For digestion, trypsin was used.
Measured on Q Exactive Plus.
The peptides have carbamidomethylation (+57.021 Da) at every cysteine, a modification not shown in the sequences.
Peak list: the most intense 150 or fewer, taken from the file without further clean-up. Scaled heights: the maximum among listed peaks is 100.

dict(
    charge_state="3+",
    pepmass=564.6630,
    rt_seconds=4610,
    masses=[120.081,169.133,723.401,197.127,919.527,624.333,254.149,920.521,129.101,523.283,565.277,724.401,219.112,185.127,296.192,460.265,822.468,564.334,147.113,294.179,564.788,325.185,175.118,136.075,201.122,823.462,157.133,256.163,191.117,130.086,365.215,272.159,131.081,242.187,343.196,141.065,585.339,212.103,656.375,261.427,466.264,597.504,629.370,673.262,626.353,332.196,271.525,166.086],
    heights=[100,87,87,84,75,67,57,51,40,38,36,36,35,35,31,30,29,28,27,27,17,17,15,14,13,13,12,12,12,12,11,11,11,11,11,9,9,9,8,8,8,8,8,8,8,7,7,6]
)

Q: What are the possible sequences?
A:
  GTLALAFVPVVTGTAFK, probability 99%

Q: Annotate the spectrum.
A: F immonium at 120.081; y1-H2O at 129.101; y1-NH3 at 130.086; a2 at 131.081; b2-H2O at 141.065; y1 at 147.113; internal LA-CO at 157.133; internal VP-CO at 169.133; internal LA at 185.127; internal AF-CO at 191.117; internal VP at 197.127; internal VT at 201.122; internal AF at 219.112; b3-H2O at 254.149; internal ALA at 256.163; b3 at 272.159; y2 at 294.179; b4-H2O at 325.185; internal LAF at 332.196; b4 at 343.196; y3 at 365.215; y9++ at 460.265; y4 at 466.264; y5 at 523.283; y6 at 624.333; b7-H2O at 656.375; y7 at 723.401; y7 13C at 724.401; y8 at 822.468; y9 at 919.527

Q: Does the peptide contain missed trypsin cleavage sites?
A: No site was missed.

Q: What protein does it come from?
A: Elongation factor G, mitochondrial (PHATRDRAFT_11189, B7FVU7), residues 277 to 293.